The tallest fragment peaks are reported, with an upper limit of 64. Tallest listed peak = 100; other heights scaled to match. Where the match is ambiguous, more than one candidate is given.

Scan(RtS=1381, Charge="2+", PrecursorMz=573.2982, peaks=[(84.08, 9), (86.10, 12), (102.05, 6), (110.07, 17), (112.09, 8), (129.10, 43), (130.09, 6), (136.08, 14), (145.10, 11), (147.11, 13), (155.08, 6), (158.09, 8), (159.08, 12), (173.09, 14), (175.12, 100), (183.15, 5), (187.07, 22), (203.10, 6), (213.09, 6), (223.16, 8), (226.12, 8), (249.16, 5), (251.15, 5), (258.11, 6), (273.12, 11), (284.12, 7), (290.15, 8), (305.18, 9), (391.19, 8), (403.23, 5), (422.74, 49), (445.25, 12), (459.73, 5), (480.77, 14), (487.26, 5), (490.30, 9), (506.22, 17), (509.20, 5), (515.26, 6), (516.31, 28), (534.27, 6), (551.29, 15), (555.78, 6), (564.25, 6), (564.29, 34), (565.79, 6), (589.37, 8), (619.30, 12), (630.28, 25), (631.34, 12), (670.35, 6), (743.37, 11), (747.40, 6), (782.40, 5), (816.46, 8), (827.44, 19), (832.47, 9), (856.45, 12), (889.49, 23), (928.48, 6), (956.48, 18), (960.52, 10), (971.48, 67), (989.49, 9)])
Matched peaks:
- 175.12: y1+
- 971.48: b9+
- 422.74: y7++
- 564.29: p-H2O++
- 516.31: y4+
- 630.28: b6+
- 187.07: internal-EG
- 827.44: y7-NH3+
- 956.48: y8-NH3+
- 173.09: b2+
- 631.34: y5+
- 856.45: b8+
- 86.10: imm L/I
- 159.08: internal-EG-CO
- 273.12: y2-NH3+
- 145.10: a2+
- 743.37: b7+
- 112.09: imm R-NH3
- 290.15: y2+
- 158.09: y1-NH3+
- 284.12: b3-H2O+
- 515.26: b5+
- 155.08: b2-H2O+
- 102.05: imm E
- 487.26: y8++
- 403.23: y3+
Candidate: ATEGRDLIDR
Match probability: 99%
PTMs: none | Monoisotopic mass: 1144.5836 Da | Mass error: -1.6 ppm | Bond coverage: 7 of 9 | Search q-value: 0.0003 | Residues whose order the peaks leave open: A1-T2, G4-R5

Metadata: The sample was obtained from Prevotella intermedia ATCC 25611 = DSM 20706. The sample: strain: ATCC 25611; medium: brain-heart infusion and tryptic soy broth with hemin, vitamin K and cysteine; time: 24 h growth. Enzyme used for proteolysis: trypsin. The instrument was Orbitrap Fusion Lumos.